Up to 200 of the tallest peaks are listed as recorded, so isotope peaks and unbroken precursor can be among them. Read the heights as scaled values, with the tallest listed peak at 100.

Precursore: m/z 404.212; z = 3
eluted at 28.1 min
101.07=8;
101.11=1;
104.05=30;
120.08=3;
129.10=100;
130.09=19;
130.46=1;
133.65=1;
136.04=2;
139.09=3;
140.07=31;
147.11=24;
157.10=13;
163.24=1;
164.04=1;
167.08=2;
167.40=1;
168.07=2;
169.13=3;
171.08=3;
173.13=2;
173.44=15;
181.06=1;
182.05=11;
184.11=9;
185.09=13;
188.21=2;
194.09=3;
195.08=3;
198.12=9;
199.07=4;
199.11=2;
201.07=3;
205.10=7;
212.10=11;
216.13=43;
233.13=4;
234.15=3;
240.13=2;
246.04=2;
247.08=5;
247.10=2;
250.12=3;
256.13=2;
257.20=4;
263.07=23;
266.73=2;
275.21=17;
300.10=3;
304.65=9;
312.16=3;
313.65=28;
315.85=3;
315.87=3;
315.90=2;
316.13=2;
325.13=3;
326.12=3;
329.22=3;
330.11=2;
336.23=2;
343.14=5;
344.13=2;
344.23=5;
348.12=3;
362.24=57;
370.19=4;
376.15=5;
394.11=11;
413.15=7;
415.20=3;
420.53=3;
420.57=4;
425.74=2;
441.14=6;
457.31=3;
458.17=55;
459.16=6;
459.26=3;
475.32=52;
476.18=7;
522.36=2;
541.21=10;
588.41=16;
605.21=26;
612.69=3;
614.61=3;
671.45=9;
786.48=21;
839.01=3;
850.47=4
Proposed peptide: QTMDM(+15.99)IISKK (0.99)
PTMs: oxidation on M5; Formula: C50H91N13O17S2; Calculated monoisotopic mass: 1209.6097 Da; Share of listed intensity explained: 68%; Backbone bonds with an ion: 7 of 9; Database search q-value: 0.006; From protein: Golgi pH regulator A (GPR89A, B7ZAQ6); Organism: Homo sapiens; Precursor neutral mass: 1209.614 Da; Stretches of unproven order: Q1-M3
Peaks accounted for:
101.07 a_1
101.11 immonium K
104.05 immonium M
129.10 y_1-H2O
130.09 y_1-NH3
147.11 y_1
198.12 internal SK-H2O
212.10 b_2-H2O
216.13 internal SK
247.08 internal MD
257.20 y_2-H2O
263.07 internal DM(+15.99)
275.21 y_2
329.22 internal ISK
330.11 internal TMD-H2O
343.14 b_3-H2O
344.13 b_3-NH3
344.23 y_3-H2O
348.12 internal TMD
362.24 y_3
376.15 internal DM(+15.99)I
394.11 internal MDM(+15.99)
425.74 y_7 2+
457.31 y_4-H2O
458.17 b_4-H2O
475.32 y_4
476.18 b_4
588.41 y_5
605.21 b_5-H2O
671.45 y_6-CH4SO
786.48 y_7-CH4SO
850.47 y_7

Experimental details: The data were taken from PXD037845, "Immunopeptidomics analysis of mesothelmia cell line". Taxonomy: Homo sapiens. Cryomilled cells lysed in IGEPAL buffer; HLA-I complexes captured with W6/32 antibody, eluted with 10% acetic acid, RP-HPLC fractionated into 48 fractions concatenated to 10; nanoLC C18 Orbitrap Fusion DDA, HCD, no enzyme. Data were acquired on peptides that had not been treated with a protease. MS instrument: Orbitrap Fusion.